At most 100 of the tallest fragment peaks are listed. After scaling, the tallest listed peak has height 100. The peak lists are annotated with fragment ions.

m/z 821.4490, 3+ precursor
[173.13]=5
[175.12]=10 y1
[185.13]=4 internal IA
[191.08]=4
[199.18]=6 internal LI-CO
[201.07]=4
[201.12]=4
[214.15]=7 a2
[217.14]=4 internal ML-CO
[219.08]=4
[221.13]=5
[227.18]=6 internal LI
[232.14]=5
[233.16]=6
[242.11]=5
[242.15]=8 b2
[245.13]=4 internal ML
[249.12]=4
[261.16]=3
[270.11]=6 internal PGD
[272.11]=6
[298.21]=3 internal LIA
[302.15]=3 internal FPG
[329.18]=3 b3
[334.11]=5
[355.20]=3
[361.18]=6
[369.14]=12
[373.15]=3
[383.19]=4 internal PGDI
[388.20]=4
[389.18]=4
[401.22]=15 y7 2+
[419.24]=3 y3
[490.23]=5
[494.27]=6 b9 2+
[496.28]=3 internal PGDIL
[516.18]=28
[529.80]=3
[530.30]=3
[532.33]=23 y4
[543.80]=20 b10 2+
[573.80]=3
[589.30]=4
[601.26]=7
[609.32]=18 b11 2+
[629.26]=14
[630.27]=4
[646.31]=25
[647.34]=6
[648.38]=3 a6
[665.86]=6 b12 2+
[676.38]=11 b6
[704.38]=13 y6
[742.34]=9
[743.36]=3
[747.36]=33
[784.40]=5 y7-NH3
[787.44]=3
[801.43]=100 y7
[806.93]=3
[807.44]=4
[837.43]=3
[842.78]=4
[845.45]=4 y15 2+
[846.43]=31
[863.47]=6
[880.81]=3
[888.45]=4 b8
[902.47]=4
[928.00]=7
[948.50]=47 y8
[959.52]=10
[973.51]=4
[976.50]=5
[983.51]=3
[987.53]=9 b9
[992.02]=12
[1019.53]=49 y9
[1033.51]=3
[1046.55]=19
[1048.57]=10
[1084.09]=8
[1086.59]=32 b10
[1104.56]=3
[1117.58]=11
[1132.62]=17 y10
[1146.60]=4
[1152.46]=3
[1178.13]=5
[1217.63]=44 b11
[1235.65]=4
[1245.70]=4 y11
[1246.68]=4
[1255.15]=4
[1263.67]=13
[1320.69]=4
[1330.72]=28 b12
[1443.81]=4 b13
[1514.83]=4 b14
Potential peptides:
#1 [+57.0215]-LASPIHPDVVMLIAFPGDILMR [45%]
#2 LASPIH[+57.0215]PDVVMLIAFPGDILMR [10%]
Measured neutral mass: 2461.325 Da

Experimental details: This sample is of Mus musculus origin. Sample conditions: genotype: wild type. The digest was prepared with trypsin. Mass spectrometer: Q Exactive Plus. Fragmentation method: HCD.